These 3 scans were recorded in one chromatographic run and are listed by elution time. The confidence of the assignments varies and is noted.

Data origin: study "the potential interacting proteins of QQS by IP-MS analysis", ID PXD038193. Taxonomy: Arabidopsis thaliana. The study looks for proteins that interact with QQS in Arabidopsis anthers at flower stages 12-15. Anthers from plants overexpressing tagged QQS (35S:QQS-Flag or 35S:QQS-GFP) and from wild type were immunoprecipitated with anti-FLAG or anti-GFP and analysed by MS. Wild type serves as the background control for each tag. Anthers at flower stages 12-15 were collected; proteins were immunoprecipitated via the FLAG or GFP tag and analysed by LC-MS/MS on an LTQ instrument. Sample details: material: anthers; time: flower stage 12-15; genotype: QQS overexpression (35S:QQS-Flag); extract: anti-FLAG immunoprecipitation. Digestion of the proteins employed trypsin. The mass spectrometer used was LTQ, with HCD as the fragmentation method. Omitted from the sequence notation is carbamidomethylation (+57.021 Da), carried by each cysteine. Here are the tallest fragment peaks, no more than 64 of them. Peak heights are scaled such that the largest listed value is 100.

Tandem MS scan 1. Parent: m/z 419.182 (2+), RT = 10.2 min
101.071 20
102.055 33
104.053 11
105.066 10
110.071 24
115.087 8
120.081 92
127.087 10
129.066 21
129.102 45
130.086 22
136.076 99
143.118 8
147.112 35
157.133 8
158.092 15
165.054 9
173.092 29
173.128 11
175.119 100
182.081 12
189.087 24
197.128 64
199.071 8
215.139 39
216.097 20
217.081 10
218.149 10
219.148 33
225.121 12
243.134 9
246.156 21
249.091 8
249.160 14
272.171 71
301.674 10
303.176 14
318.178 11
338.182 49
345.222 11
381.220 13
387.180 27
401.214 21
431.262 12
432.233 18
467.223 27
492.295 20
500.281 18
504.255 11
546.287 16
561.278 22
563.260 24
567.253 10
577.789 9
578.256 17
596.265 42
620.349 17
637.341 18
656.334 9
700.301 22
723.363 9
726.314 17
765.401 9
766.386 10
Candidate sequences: unassigned
Measured neutral mass: 836.349 Da

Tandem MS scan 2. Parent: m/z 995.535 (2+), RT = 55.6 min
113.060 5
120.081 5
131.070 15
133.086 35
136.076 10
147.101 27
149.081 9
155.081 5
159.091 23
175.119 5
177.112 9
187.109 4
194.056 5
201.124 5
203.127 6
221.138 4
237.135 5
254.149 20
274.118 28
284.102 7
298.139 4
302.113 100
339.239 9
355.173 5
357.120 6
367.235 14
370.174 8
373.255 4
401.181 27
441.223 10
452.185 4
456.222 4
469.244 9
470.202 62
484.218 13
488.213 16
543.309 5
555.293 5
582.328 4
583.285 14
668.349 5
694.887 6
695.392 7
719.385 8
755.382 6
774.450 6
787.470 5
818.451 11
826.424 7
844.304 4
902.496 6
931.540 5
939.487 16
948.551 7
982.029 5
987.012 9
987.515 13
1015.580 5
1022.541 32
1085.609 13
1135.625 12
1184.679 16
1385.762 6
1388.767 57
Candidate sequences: not identified
Measured neutral mass: 1989.055 Da

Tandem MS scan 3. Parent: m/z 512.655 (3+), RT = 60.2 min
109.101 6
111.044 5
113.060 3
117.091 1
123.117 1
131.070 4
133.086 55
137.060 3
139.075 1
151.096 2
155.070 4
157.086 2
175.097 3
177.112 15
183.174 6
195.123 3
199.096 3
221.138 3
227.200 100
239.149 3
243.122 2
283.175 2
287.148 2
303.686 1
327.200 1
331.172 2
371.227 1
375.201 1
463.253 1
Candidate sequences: unknown
Measured neutral mass: 1534.943 Da